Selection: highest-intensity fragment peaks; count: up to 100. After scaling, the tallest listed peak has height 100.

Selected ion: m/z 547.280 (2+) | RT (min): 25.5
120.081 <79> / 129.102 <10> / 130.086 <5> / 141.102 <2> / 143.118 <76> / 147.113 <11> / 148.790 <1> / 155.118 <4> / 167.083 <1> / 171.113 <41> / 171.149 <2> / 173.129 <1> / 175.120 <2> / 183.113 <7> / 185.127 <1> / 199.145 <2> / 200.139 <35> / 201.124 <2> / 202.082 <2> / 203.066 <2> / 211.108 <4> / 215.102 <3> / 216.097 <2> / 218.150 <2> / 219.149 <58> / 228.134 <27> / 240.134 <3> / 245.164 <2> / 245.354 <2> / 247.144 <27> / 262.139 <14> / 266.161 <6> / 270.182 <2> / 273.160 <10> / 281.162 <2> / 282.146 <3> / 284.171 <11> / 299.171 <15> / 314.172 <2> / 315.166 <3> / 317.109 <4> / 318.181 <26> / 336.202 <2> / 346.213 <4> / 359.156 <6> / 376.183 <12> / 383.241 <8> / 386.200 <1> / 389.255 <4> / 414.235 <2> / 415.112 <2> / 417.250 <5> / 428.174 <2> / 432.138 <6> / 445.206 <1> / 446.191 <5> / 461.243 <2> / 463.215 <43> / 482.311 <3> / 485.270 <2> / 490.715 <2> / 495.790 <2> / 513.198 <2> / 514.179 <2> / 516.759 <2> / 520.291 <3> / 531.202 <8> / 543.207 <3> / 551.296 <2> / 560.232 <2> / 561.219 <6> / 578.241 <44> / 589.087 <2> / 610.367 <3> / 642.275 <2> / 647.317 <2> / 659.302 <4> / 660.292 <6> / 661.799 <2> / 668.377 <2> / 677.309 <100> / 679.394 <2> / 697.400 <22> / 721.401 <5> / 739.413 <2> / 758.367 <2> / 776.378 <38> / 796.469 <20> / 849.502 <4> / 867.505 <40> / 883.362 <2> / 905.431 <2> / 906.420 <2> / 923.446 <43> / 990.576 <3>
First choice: AVFVVDSNDK
How sure: very strong, 99%
Lower-ranked matches: n/a
Elemental formula: C48H76N12O17
Calculated monoisotopic mass: 1092.5451 Da
Matched intensity: 69%
Cleavages seen: 8 of 9
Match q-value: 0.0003
Observed mass: 1092.545 Da
Order taken from the database: A1-V2
Fragment annotation: y6 (677.309) | imm F (120.081) | a2 (143.118) | internal VF-CO (219.149) | y5 (578.241) | y4 (463.215) | y8 (923.446) | b2 (171.113) | y7 (776.378) | internal VF (247.144) | b3 (318.181) | y2 (262.139) | y3 (376.183) | y1 (147.113) | y1-H2O (129.102) | y5-NH3 (561.219) | internal DSND (432.138) | y3-NH3 (359.156) | b4 (417.250) | y4-NH3 (446.191) | y1-NH3 (130.086) | y6-H2O (659.302) | internal DSN (317.109) | internal VFV (346.213) | a4 (389.255) | internal VD (215.102) | y5-H2O (560.232) | y8-NH3 (906.420) | internal SN (202.082) | internal VVD (314.172) | y8-H2O (905.431) | y7-H2O (758.367) | internal VV (199.145) | internal DS (203.066) | internal VV-CO (171.149) | y4-H2O (445.206)

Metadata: Protease used: trypsin. Instrument: Q Exactive HF, HCD.